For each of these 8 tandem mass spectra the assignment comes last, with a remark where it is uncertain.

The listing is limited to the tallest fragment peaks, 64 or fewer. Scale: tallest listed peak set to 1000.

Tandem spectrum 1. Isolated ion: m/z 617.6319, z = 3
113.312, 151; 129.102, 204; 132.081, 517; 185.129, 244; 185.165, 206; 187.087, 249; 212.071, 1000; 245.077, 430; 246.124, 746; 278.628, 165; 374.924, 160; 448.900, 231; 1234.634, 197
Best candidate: unknown

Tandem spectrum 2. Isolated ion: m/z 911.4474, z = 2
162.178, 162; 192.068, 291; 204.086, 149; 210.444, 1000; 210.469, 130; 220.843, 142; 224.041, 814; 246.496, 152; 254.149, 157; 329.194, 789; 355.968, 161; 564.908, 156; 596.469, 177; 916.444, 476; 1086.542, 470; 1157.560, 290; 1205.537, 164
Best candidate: ISAETYAAVTDIEEPGR
Est. probability: 90%
Labelled peaks:
162.178, 162 unassigned; 192.068, 291 unassigned; 204.086, 149 unassigned; 210.444, 1000 unassigned; 210.469, 130 unassigned; 220.843, 142 unassigned; 224.041, 814 unassigned; 246.496, 152 unassigned; 254.149, 157 b3-H2O; 329.194, 789 y3; 355.968, 161 unassigned; 564.908, 156 unassigned; 596.469, 177 unassigned; 916.444, 476 y8; 1086.542, 470 y10; 1157.560, 290 y11; 1205.537, 164 unassigned

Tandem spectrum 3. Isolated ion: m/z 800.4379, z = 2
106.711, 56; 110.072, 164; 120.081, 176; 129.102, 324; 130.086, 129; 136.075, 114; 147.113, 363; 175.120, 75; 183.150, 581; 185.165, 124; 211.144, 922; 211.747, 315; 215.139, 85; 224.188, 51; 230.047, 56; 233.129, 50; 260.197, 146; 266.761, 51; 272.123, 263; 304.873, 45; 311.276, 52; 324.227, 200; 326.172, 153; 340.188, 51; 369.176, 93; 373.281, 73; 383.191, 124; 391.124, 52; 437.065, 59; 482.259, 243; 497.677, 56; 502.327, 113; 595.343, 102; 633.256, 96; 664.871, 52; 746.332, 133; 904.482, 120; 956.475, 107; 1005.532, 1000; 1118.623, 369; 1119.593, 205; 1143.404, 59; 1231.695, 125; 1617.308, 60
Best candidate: VGDPLITC[+71.0371]DLELIK
Est. probability: 90%
Labelled peaks:
106.711, 56 unassigned; 110.072, 164 unassigned; 120.081, 176 unassigned; 129.102, 324 a2; 130.086, 129 y1-NH3; 136.075, 114 unassigned; 147.113, 363 y1; 175.120, 75 unassigned; 183.150, 581 PL-CO internal; 185.165, 124 unassigned; 211.144, 922 PL internal; 211.747, 315 unassigned; 215.139, 85 IT internal; 224.188, 51 unassigned; 230.047, 56 unassigned; 233.129, 50 unassigned; 260.197, 146 y2; 266.761, 51 unassigned; 272.123, 263 b3; 304.873, 45 unassigned; 311.276, 52 unassigned; 324.227, 200 PLI internal; 326.172, 153 DPL internal; 340.188, 51 unassigned; 369.176, 93 b4; 373.281, 73 y3; 383.191, 124 GDPL internal; 391.124, 52 unassigned; 437.065, 59 unassigned; 482.259, 243 b5; 497.677, 56 unassigned; 502.327, 113 y4; 595.343, 102 b6; 633.256, 96 unassigned; 664.871, 52 y11^2+; 746.332, 133 unassigned; 904.482, 120 y7; 956.475, 107 unassigned; 1005.532, 1000 y8; 1118.623, 369 y9; 1119.593, 205 unassigned; 1143.404, 59 unassigned; 1231.695, 125 y10; 1617.308, 60 unassigned

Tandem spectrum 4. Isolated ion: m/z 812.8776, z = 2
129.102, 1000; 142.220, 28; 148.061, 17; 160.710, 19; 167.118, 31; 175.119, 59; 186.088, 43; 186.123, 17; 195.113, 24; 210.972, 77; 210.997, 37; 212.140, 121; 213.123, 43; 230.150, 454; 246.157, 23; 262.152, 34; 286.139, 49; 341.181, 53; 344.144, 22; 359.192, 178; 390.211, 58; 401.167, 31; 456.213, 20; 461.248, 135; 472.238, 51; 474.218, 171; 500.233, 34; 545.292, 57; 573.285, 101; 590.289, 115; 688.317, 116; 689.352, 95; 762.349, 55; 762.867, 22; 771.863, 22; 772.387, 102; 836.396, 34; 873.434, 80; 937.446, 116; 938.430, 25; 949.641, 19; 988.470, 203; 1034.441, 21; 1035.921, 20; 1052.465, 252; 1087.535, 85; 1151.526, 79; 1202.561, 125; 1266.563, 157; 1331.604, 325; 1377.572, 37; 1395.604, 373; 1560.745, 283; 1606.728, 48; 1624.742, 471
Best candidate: TKEDVDTM(ox)VEAGASR
Est. probability: 99%
Labelled peaks:
129.102, 1000 unassigned; 142.220, 28 unassigned; 148.061, 17 unassigned; 160.710, 19 unassigned; 167.118, 31 unassigned; 175.119, 59 y1; 186.088, 43 unassigned; 186.123, 17 unassigned; 195.113, 24 unassigned; 210.972, 77 unassigned; 210.997, 37 unassigned; 212.140, 121 b2-H2O; 213.123, 43 b2-NH3; 230.150, 454 b2; 246.157, 23 unassigned; 262.152, 34 y2; 286.139, 49 unassigned; 341.181, 53 b3-H2O; 344.144, 22 EDV internal; 359.192, 178 b3; 390.211, 58 y4; 401.167, 31 unassigned; 456.213, 20 b4-H2O; 461.248, 135 y5; 472.238, 51 KEDV internal; 474.218, 171 b4; 500.233, 34 unassigned; 545.292, 57 a5; 573.285, 101 b5; 590.289, 115 y6; 688.317, 116 b6; 689.352, 95 y7; 762.349, 55 y14^2+; 762.867, 22 unassigned; 771.863, 22 unassigned; 772.387, 102 unassigned; 836.396, 34 y8; 873.434, 80 unassigned; 937.446, 116 y9; 938.430, 25 unassigned; 949.641, 19 unassigned; 988.470, 203 y10-CH4SO; 1034.441, 21 y10-H2O; 1035.921, 20 unassigned; 1052.465, 252 y10; 1087.535, 85 y11-CH4SO; 1151.526, 79 y11; 1202.561, 125 y12-CH4SO; 1266.563, 157 y12; 1331.604, 325 y13-CH4SO; 1377.572, 37 y13-H2O; 1395.604, 373 y13; 1560.745, 283 unassigned; 1606.728, 48 unassigned; 1624.742, 471 prec

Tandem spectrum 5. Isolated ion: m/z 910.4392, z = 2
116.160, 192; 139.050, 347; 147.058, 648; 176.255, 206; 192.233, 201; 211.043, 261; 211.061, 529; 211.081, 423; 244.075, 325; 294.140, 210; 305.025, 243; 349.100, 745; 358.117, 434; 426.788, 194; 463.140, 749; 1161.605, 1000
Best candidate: C[+71.0371]C[+71.0371]NPVPGDDIVGFITK
Est. probability: 60%
Labelled peaks:
116.160, 192 unassigned; 139.050, 347 unassigned; 147.058, 648 a1; 176.255, 206 unassigned; 192.233, 201 unassigned; 211.043, 261 unassigned; 211.061, 529 unassigned; 211.081, 423 unassigned; 244.075, 325 unassigned; 294.140, 210 unassigned; 305.025, 243 unassigned; 349.100, 745 b2; 358.117, 434 unassigned; 426.788, 194 unassigned; 463.140, 749 b3; 1161.605, 1000 y11

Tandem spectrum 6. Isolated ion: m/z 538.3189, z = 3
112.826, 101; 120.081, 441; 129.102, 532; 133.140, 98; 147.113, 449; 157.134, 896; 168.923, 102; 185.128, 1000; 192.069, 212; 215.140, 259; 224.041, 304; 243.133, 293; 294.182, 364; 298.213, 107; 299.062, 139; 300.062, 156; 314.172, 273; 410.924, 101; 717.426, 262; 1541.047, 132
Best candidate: IALELGGKNPNIVFK
Est. probability: 90%
Labelled peaks:
112.826, 101 unassigned; 120.081, 441 F immonium; 129.102, 532 y1-H2O; 133.140, 98 unassigned; 147.113, 449 y1; 157.134, 896 a2; 168.923, 102 unassigned; 185.128, 1000 b2; 192.069, 212 unassigned; 215.140, 259 LE-CO internal; 224.041, 304 unassigned; 243.133, 293 LE internal; 294.182, 364 y2; 298.213, 107 b3; 299.062, 139 unassigned; 300.062, 156 unassigned; 314.172, 273 ALE internal; 410.924, 101 unassigned; 717.426, 262 y6; 1541.047, 132 unassigned

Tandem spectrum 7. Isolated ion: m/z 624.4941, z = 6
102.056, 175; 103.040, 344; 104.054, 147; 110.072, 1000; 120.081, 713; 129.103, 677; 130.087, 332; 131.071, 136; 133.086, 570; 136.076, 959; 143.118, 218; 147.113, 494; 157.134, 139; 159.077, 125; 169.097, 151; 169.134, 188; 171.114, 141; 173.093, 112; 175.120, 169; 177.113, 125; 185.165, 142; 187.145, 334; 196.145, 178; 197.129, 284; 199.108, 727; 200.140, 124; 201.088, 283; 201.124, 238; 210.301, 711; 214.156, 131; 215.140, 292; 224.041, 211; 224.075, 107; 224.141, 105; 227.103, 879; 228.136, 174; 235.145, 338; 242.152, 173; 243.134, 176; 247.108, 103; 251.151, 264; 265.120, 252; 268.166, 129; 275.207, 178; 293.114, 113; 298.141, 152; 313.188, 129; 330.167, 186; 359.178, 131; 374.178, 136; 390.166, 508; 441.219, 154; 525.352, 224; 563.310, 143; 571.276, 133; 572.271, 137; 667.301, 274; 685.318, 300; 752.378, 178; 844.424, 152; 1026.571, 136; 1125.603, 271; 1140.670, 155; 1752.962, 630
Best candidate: QLAEENLTPEYVTIDIAHGHSNAVIEMIQHLKK
Est. probability: 90%
Labelled peaks:
102.056, 175 E immonium; 103.040, 344 unassigned; 104.054, 147 M immonium; 110.072, 1000 H immonium; 120.081, 713 unassigned; 129.103, 677 y1-H2O; 130.087, 332 y1-NH3; 131.071, 136 unassigned; 133.086, 570 unassigned; 136.076, 959 Y immonium; 143.118, 218 unassigned; 147.113, 494 y1; 157.134, 139 unassigned; 159.077, 125 unassigned; 169.097, 151 unassigned; 169.134, 188 unassigned; 171.114, 141 unassigned; 173.093, 112 unassigned; 175.120, 169 unassigned; 177.113, 125 unassigned; 185.165, 142 unassigned; 187.145, 334 unassigned; 196.145, 178 unassigned; 197.129, 284 unassigned; 199.108, 727 unassigned; 200.140, 124 unassigned; 201.088, 283 unassigned; 201.124, 238 unassigned; 210.301, 711 unassigned; 214.156, 131 a2; 215.140, 292 unassigned; 224.041, 211 unassigned; 224.075, 107 unassigned; 224.141, 105 b2-H2O; 227.103, 879 unassigned; 228.136, 174 unassigned; 235.145, 338 unassigned; 242.152, 173 b2; 243.134, 176 unassigned; 247.108, 103 unassigned; 251.151, 264 unassigned; 265.120, 252 unassigned; 268.166, 129 unassigned; 275.207, 178 y2; 293.114, 113 unassigned; 298.141, 152 unassigned; 313.188, 129 b3; 330.167, 186 TID internal; 359.178, 131 unassigned; 374.178, 136 IEM internal; 390.166, 508 PEY internal; 441.219, 154 unassigned; 525.352, 224 y4; 563.310, 143 unassigned; 571.276, 133 b5; 572.271, 137 unassigned; 667.301, 274 b6-H2O; 685.318, 300 b6; 752.378, 178 unassigned; 844.424, 152 unassigned; 1026.571, 136 y8; 1125.603, 271 unassigned; 1140.670, 155 unassigned; 1752.962, 630 unassigned

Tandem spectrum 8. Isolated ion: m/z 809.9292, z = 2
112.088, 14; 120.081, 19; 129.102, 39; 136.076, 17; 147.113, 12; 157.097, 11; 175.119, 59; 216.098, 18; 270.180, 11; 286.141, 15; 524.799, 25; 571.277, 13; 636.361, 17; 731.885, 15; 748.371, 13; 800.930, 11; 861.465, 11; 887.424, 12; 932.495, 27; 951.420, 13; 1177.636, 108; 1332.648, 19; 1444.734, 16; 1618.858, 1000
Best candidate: GVIGDEVALEFGTRR
Est. probability: 90%
Labelled peaks:
112.088, 14 R-NH3 immonium; 120.081, 19 F immonium; 129.102, 39 a2; 136.076, 17 unassigned; 147.113, 12 unassigned; 157.097, 11 b2; 175.119, 59 y1; 216.098, 18 unassigned; 270.180, 11 b3; 286.141, 15 IGD internal; 524.799, 25 y9^2+; 571.277, 13 b6; 636.361, 17 y5; 731.885, 15 y13^2+; 748.371, 13 y6-NH3; 800.930, 11 prec-H2O^2+; 861.465, 11 y7-NH3; 887.424, 12 unassigned; 932.495, 27 y8-NH3; 951.420, 13 unassigned; 1177.636, 108 y10; 1332.648, 19 y12-NH3; 1444.734, 16 b14; 1618.858, 1000 prec

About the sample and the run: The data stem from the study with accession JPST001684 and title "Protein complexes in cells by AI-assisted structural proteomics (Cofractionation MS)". organism=Bacillus subtilis subsp. subtilis str. 168. The proteins underwent trypsin digestion. The peptides were measured on Q Exactive.